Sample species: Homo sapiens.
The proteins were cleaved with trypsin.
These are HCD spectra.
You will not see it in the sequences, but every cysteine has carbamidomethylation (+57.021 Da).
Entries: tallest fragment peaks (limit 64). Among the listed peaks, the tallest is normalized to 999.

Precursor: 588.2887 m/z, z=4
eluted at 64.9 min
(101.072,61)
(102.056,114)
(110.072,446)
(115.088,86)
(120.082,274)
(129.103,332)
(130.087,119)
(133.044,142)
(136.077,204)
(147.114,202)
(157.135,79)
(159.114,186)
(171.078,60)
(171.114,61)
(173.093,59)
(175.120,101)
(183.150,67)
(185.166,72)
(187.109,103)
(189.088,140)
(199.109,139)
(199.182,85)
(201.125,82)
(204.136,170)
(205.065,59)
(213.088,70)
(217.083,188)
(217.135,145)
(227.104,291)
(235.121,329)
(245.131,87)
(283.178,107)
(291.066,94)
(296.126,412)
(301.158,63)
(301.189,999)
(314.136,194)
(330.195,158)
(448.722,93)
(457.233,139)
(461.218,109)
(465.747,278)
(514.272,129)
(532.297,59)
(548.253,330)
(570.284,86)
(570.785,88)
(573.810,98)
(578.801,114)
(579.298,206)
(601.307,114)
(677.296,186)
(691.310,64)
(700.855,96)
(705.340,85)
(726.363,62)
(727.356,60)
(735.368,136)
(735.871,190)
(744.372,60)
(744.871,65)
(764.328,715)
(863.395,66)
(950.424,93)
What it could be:
#1 HPLKPDNQPFPQ[Deamidated]SVSESCPGK | strong, 95%
Modifications: deamidation on Q12 | Chemical formula: C102H156N28O34S | Precursor mass error: +8.4 ppm | Matched intensity: 79% | Bond coverage: 12 of 20 | From protein: Histidine-rich glycoprotein (HRG, P04196) | Position in protein: 487-507 | Species: Homo sapiens | Neutral mass: 2349.126 Da
Matched peaks:
- Q immonium, 101.072
- E immonium, 102.056
- H immonium, 110.072
- F immonium, 120.082
- y1-H2O, 129.103
- y1-NH3, 130.087
- C(cam) immonium, 133.044
- y1, 147.114
- y2-NH3, 187.109
- Q[Deamidated]S-CO internal, 189.088
- PQ[Deamidated]-CO internal, 199.109
- y2, 204.136
- PD internal, 213.088
- Q[Deamidated]S internal, 217.083
- PF-CO internal, 217.135
- PQ[Deamidated] internal, 227.104
- b2, 235.121
- PF internal, 245.131
- y3-H2O, 283.178
- PQ[Deamidated]S-H2O internal, 296.126
- y3, 301.189
- PQ[Deamidated]S internal, 314.136
- b3-H2O, 330.195
- b8-NH3^2+, 457.233
- y4, 461.218
- b8^2+, 465.747
- b9^2+, 514.272
- y5, 548.253
- b10-H2O^2+, 578.801
- b10-NH3^2+, 579.298
- y6, 677.296
- b12^2+, 700.855
- b13-H2O^2+, 735.368
- b13-H2O^2+ M+1, 735.871
- b13^2+, 744.372
- b13^2+ M+1, 744.871
- y7, 764.328
- y8, 863.395
- y9, 950.424